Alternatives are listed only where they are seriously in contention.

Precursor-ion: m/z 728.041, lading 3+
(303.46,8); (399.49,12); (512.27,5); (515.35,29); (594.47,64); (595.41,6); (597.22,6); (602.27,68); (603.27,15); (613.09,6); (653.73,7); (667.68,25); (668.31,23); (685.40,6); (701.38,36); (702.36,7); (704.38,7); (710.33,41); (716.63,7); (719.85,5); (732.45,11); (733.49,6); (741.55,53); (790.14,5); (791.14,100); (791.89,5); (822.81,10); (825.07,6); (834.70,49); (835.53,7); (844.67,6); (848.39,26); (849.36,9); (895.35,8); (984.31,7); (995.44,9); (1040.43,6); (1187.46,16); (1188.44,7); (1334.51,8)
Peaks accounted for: y2 +QR = 303.46; y4 +PD = 515.35; y5 +S = 602.27; y6 +V = 701.38; y7 +F = 848.39; y8 +F = 995.44; b9 = 732.45; b12 +PPN = 1040.43; b13 +F = 1187.46; b13(2+) = 594.47; b14 +F = 1334.51; b14(2+) = 667.68; b15(2+) +F = 741.55; b16(2+) +V = 791.14; b17(2+) +S = 834.70; a9 = 704.38; y5 iso1 = 603.27; y6 iso1 = 702.36; b9 iso1 = 733.49; y7 iso1 = 849.36; b13 iso1 = 1188.44
Possible sequences: {"LPAPAGGPAPPNFFFVSPDQR": "very likely"}
Molecular formula: C103H148N26O27; Monoisotopic mass: 2181.1007 Da; Intensity explained: 76%; Cleavages seen: 8 of 20; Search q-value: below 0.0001; Protein: Cuticular protein (BEMITA_LOCUS6401, A0A9P0CE24); Taxon: Bemisia tabaci

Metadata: The material is from Bemisia tabaci. Sample conditions: material: whole adult insects; medium: cotton seedlings. Enzyme used for proteolysis: trypsin. Instrument used: LTQ Orbitrap Velos. Fragments were measured at unit resolution, so match them within 0.5 m/z.